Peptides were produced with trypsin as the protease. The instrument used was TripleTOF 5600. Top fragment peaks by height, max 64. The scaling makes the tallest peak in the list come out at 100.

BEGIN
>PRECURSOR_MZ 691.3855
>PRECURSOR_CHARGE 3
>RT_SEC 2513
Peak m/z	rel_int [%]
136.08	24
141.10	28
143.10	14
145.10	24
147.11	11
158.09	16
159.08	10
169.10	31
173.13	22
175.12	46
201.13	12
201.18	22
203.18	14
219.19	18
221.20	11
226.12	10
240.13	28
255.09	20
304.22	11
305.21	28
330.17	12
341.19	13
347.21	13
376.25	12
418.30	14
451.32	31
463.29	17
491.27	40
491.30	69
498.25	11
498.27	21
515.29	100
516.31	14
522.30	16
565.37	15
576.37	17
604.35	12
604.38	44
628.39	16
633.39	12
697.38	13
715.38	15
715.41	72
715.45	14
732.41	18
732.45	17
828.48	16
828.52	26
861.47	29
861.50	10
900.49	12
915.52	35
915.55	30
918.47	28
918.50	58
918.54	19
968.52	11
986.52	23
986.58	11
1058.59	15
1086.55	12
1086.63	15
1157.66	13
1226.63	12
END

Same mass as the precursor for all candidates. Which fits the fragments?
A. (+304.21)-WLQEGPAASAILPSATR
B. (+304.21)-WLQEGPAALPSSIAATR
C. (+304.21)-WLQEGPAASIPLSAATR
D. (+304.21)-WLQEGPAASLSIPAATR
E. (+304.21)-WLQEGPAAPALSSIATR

Choose D, (+304.21)-WLQEGPAASLSIPAATR. For the b and y ions, the match counts are 10 for A, 9 for B, 11 for C, 13 for D and 9 for E.

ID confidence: almost certain
Annotated peaks: 141.10: int(PA-CO), 158.09: y1-NH3, 169.10: int(PA), 173.13: int(SL-CO), 175.12: y1, 201.13: int(SL), 226.12: int(GPA), 240.13: int(PAA), 305.21: intact tag, 330.17: y3-NH3, 347.21: y3, 463.29: a1, 491.30: b1, 498.27: y5-NH3, 515.29: y5, 604.38: b2, 628.39: y6, 715.41: y7, 732.45: b3, 828.48: y8, 861.47: b4, 900.49: b5-H2O, 915.52: y9, 918.50: b5, 986.58: y10, 1226.63: b9-H2O